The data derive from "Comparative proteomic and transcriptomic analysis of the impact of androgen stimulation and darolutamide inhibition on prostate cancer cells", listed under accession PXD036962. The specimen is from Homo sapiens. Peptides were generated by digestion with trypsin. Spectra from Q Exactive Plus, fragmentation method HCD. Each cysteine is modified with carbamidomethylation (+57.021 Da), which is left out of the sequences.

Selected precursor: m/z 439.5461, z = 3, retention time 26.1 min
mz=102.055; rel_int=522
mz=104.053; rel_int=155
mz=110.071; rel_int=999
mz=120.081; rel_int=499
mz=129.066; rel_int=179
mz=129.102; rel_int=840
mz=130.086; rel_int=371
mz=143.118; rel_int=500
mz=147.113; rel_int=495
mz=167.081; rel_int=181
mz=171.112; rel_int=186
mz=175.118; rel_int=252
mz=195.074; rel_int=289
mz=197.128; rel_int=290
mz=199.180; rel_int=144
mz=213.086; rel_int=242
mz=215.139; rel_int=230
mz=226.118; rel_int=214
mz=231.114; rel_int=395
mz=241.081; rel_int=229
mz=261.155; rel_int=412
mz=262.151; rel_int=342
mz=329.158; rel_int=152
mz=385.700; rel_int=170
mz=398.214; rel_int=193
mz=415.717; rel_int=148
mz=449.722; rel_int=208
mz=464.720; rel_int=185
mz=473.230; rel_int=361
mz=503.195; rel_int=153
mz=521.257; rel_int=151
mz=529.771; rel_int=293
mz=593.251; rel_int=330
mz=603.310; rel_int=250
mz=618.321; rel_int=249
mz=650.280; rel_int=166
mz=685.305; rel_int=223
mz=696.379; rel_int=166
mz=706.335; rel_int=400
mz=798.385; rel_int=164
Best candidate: EEIDREFHNK
Confidence: firm
Mods: none
Elemental formula: C56H85N17O20
Matched intensity: 48%
From protein: Protein LSM14 homolog A (LSM14A, Q8ND56)
Position in protein: 308-317
Protein's organism: Homo sapiens
Measured neutral mass: 1315.616 Da
Order not shown by the fragments: R5-F7
Ion assignments:
mz,ion
102.06,a1
110.07,imm H
120.08,imm F
129.10,y1-H2O
130.09,y1-NH3
147.11,y1
241.08,b2-H2O
261.16,y2
398.21,y3
415.72,y6^2
464.72,y7-NH3^2
473.23,y7^2
521.26,y8-NH3^2
529.77,y8^2